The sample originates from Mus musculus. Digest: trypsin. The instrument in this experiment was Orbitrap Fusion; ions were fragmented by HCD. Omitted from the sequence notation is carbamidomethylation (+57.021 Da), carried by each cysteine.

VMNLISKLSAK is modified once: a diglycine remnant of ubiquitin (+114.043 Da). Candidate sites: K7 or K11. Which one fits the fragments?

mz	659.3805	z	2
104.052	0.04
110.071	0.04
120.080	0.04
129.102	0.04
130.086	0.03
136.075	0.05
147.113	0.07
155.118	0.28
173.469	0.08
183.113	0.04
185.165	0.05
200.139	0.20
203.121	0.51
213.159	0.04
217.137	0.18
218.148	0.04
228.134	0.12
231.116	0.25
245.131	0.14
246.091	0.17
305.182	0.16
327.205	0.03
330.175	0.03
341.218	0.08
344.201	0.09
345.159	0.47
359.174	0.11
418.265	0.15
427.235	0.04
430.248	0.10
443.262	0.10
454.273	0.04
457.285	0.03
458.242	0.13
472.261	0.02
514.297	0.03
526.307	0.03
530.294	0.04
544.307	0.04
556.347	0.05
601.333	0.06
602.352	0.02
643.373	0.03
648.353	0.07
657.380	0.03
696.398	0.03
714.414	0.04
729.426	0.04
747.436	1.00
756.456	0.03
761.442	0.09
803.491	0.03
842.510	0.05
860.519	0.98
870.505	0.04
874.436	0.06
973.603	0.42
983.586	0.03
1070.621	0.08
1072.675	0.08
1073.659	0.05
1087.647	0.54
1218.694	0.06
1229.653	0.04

There is a fit between y1 at 147.113, y3 at 305.182 and y4 at 418.265 and K7, and none between y1 at 147.113, y3 at 305.182 and y4 at 418.265 and K11. Modified at K7: VMNLISK(+114.04)LSAK.

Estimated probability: 99%
What each peak is: 747.44 is y6 | 860.52 is y7 | 1087.65 is y9 | 203.12 is a2 | 345.16 is b3 | 973.60 is y8 | 231.12 is b2 | 200.14 is y2-H2O | 246.09 is internal MN | 305.18 is y3 | 418.27 is y4 | 458.24 is b4 | 228.13 is internal NL | 359.17 is internal MNL | 443.26 is internal ISK(+114.04) | 430.25 is a4 | 1070.62 is y9-NH3 | 341.22 is internal NLI | 147.11 is y1 | 601.33 is y10-NH3^2 | 1218.69 is y10 | 556.35 is internal LISK(+114.04) | 842.51 is y7-H2O | 530.29 is internal SK(+114.04)LS | 218.15 is y2 | 104.05 is M immonium | 729.43 is y6-H2O | 129.10 is y1-H2O | 130.09 is y1-NH3 | 514.30 is internal K(+114.04)LSA | 643.37 is y5-NH3 | 330.18 is internal SK(+114.04) | 472.26 is internal MNLI